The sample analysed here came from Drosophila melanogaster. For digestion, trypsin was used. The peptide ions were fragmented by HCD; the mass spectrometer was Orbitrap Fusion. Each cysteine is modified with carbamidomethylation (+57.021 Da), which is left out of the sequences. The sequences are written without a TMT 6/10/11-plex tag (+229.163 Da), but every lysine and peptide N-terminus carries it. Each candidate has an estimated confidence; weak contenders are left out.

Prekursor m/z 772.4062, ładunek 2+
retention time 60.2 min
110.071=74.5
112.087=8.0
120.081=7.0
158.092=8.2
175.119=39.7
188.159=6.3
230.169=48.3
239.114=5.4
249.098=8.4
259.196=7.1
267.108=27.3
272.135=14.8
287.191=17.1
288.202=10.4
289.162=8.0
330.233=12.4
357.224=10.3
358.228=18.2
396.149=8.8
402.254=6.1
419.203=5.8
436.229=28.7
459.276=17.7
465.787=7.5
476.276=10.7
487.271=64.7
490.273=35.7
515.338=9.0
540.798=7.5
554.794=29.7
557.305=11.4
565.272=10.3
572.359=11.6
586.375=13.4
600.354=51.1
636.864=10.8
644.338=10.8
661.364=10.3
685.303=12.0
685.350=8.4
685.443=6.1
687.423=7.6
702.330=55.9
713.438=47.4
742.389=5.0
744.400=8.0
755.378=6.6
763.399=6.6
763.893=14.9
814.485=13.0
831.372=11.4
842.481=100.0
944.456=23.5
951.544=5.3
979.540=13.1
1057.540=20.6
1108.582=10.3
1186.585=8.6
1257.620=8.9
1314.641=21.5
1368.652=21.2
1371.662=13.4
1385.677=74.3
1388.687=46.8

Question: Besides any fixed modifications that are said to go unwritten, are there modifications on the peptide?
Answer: Negative.

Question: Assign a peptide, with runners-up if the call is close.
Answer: GAEILEHEFNR
Match confidence: near certain

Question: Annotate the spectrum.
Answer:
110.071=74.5 imm(H)
112.087=8.0 imm(R-NH3)
120.081=7.0 imm(F)
158.092=8.2 y1-NH3
175.119=39.7 y1
188.159=6.3 ?
230.169=48.3 tag ion
239.114=5.4 internal-EH-CO
249.098=8.4 internal-EH-H2O
259.196=7.1 a1
267.108=27.3 internal-EH
272.135=14.8 y2-NH3
287.191=17.1 b1
288.202=10.4 ?
289.162=8.0 y2
330.233=12.4 a2
357.224=10.3 ?
358.228=18.2 b2
396.149=8.8 internal-EHE
402.254=6.1 ?
419.203=5.8 y3-NH3
436.229=28.7 y3
459.276=17.7 a3
465.787=7.5 ?
476.276=10.7 ?
487.271=64.7 b3
490.273=35.7 b7++
515.338=9.0 ?
540.798=7.5 ?
554.794=29.7 b8++
557.305=11.4 ?
565.272=10.3 y4
572.359=11.6 a4
586.375=13.4 ?
600.354=51.1 b4
636.864=10.8 ?
644.338=10.8 ?
661.364=10.3 ?
685.303=12.0 y5-NH3
685.350=8.4 b10++
685.443=6.1 a5
687.423=7.6 ?
702.330=55.9 y5
713.438=47.4 b5
742.389=5.0 ?
744.400=8.0 ?
755.378=6.6 ?
763.399=6.6 precursor-H2O++
763.893=14.9 precursor-NH3++
814.485=13.0 a6
831.372=11.4 y6
842.481=100.0 b6
944.456=23.5 y7
951.544=5.3 a7
979.540=13.1 b7
1057.540=20.6 y8
1108.582=10.3 b8
1186.585=8.6 y9
1257.620=8.9 y10
1314.641=21.5 ?
1368.652=21.2 ?
1371.662=13.4 ?
1385.677=74.3 ?
1388.687=46.8 ?

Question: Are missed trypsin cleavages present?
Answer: Count: 0.